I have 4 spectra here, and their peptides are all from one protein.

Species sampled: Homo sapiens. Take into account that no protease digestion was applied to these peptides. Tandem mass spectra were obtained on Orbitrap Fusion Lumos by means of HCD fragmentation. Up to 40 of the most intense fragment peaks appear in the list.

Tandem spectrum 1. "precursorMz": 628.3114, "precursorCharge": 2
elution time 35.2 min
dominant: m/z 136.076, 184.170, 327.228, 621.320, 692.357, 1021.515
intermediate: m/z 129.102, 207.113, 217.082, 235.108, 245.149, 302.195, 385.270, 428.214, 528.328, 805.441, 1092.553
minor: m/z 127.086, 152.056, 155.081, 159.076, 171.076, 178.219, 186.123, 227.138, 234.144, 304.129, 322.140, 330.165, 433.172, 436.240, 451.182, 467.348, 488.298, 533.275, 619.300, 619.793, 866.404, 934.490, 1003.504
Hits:
1. YASEIAGQTTSK | high
Ions assigned: 129.102: y1-H2O; 136.076: imm Y; 159.076: int(AS); 207.113: a2; 217.082: int(SE); 234.144: y2; 235.108: b2; 304.129: b3-H2O; 322.140: b3; 330.165: int(SEI); 433.172: b4-H2O; 436.240: y4; 451.182: b4; 619.793: prec-NH3 2+; 621.320: y6; 692.357: y7; 805.441: y8; 934.490: y9; 1003.504: y10-H2O; 1021.515: y10; 1092.553: y11

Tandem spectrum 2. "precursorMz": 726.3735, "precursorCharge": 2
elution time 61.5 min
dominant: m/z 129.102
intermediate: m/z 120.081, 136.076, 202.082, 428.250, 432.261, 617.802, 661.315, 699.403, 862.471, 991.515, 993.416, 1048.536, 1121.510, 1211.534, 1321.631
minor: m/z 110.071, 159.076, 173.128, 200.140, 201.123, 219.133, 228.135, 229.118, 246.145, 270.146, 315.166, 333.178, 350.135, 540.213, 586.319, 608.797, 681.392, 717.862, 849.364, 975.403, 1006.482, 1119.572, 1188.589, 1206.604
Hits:
1. DAKIGTIYEGASNI | high
Ions assigned: 136.076: imm Y; 159.076: a2; 228.135: y2-H2O; 229.118: y2-NH3; 246.145: y2; 315.166: b3; 333.178: y3; 350.135: int(YEG); 428.250: b4; 586.319: b6; 681.392: b7-H2O; 699.403: b7; 717.862: prec-NH3 2+; 862.471: b8; 991.515: b9; 1006.482: y10-H2O; 1048.536: b10; 1119.572: b11; 1188.589: b12-H2O; 1206.604: b12

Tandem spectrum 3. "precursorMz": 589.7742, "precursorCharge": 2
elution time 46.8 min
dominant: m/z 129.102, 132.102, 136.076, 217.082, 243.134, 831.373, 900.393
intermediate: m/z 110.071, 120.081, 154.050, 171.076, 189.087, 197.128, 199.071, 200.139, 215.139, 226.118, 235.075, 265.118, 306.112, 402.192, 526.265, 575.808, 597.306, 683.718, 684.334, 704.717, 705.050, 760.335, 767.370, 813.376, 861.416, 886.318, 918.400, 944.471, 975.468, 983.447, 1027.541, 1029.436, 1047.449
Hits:
1. SM(ox)AKYYASEI | high
Ions assigned: 132.102: y1; 136.076: imm Y; 171.076: b2-CH4SO; 189.087: int(SE-CO); 199.071: int(SE-H2O); 200.139: int(AK); 217.082: int(SE); 235.075: b2; 243.134: y2-H2O; 306.112: b3; 526.265: int(AKYY); 760.335: b6; 767.370: b7-CH4SO; 831.373: b7; 900.393: b8-H2O; 918.400: b8; 944.471: y8; 983.447: b9-CH4SO; 1029.436: b9-H2O; 1047.449: b9

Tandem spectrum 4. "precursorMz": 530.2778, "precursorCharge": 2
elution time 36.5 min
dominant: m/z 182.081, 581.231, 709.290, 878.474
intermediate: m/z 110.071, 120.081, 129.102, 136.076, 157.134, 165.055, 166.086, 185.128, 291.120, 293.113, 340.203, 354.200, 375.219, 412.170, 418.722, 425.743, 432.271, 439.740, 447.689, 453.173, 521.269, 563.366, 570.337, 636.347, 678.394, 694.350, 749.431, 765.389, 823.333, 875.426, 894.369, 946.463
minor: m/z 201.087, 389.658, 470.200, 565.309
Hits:
1. IAKHIDAEY | high
Ions assigned: 110.071: imm H; 136.076: imm Y; 157.134: a2; 182.081: y1; 185.128: b2; 201.087: int(AE); 293.113: y2-H2O; 375.219: b7 2+; 432.271: b4-H2O; 439.740: b8 2+; 521.269: prec-H2O 2+; 563.366: b5; 678.394: b6; 749.431: b7; 875.426: y7; 878.474: b8; 946.463: y8

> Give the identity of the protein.
Short/branched chain specific acyl-CoA dehydrogenase, mitochondrial (ACADSB, P45954).

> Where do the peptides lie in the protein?
SMAKYYASEI (368-377), YASEIAGQTTSK (373-384), DAKIGTIYEGASNI (406-419), IAKHIDAEY (424-432).

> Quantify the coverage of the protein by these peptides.
9% of the protein: 40 of 432 residues.